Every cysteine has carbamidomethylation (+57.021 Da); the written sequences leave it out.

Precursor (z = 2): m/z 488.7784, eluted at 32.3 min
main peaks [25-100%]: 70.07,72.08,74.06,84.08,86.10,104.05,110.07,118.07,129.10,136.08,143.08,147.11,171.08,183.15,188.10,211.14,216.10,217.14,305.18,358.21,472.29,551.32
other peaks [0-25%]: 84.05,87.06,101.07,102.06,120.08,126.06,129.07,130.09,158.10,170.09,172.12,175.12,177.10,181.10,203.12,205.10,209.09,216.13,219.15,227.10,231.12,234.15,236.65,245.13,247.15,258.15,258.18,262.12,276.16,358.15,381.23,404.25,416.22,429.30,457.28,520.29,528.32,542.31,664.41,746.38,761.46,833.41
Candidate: NTPIFVASK - high
Mods: none | Formula: C45H73N11O13 | Calculated mass: 975.5389 Da | Error: +3.4 ppm | Share of listed intensity explained: 51% | Cleavages seen: 7 of 8 | Precursor neutral mass: 975.542 Da | Residues whose order the peaks leave open: N1-T2
Peak annotations: [(70.07, "immonium P"), (72.08, "immonium V"), (74.06, "immonium T"), (84.08, "immonium K-NH3"), (86.10, "immonium L/I"), (87.06, "a1"), (120.08, "immonium F"), (129.10, "y1-H2O"), (130.09, "y1-NH3"), (147.11, "y1"), (188.10, "a2"), (216.10, "b2"), (216.13, "y2-H2O"), (234.15, "y2"), (258.15, "int(VAS)"), (305.18, "y3"), (358.21, "int(PIF)"), (381.23, "y7++"), (404.25, "y4"), (457.28, "int(PIFV)"), (528.32, "int(PIFVA)"), (551.32, "y5"), (664.41, "y6"), (761.46, "y7")]

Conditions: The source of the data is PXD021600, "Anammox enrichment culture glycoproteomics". Organisms in this study: Candidatus Kuenenia stuttgartensis and Candidatus Brocadia sapporoensis. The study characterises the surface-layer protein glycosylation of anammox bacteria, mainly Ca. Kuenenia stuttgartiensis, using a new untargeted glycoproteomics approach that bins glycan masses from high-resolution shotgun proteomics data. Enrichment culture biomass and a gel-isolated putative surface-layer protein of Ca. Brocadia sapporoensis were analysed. Experimental condition: material: enrichment culture biomass. Proteolytic enzyme: trypsin. The spectra come from Q Exactive, and fragmentation was by HCD.